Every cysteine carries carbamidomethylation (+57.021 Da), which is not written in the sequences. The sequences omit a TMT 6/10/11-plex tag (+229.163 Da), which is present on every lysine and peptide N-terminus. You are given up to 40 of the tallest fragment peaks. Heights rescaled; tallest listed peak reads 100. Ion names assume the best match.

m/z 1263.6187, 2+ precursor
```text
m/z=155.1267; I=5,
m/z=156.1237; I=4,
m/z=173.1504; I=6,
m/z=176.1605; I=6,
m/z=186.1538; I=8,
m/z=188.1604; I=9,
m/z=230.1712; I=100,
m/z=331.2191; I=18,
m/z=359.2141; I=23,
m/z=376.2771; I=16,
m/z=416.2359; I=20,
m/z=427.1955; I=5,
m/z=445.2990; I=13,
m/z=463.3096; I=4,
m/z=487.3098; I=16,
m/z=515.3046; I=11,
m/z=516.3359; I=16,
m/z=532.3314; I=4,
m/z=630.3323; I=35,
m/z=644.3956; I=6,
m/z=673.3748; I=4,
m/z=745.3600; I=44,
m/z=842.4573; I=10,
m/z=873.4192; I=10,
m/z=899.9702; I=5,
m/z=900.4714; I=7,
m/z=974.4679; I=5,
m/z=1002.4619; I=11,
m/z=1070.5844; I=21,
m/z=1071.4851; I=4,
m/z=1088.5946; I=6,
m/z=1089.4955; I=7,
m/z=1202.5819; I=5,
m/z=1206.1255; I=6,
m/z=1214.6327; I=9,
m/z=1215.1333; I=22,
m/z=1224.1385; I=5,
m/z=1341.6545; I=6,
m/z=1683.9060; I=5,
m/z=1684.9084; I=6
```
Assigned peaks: 376.2771 y1, 359.2141 b1, 416.2359 b2, 515.3046 b3, 630.3323 b4, 745.3600 b5, 873.4192 b6, 1002.4619 b7, 1089.4955 b8, 1202.5819 b9, 445.2990 y2-H3PO4, 516.3359 y3-H3PO4, 644.3956 y4-H3PO4, 1070.5844 y8-H3PO4, 1683.9060 y13-H3PO4, 842.4573 y13-H3PO4++, 899.9702 y14-H3PO4++, 1341.6545 b10-NH3, 331.2191 a1, 487.3098 a3, 974.4679 a7, 1214.6327 prec-H3PO4++, 427.1955 internal PSNQ, 230.1712 cleaved tag, 900.4714 y14-H3PO4++ isotope, 1215.1333 prec-H3PO4++ isotope, 1684.9084 y13-H3PO4 isotope
Proposed peptide: EGVDDQESLRPSNQQAS(ph)K, probable, 95%
Elemental formula: C95[13C]8H171N28[15N]2O41P; Calculated mass: 2525.2165 Da; Share of listed intensity explained: 86%; Cleavages seen: 10 of 17; Residues the ladder does not order: R10-S17

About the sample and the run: Source organism: Mus musculus. Recorded for this sample: strain: C57BL/6J; material: pancreatic islets.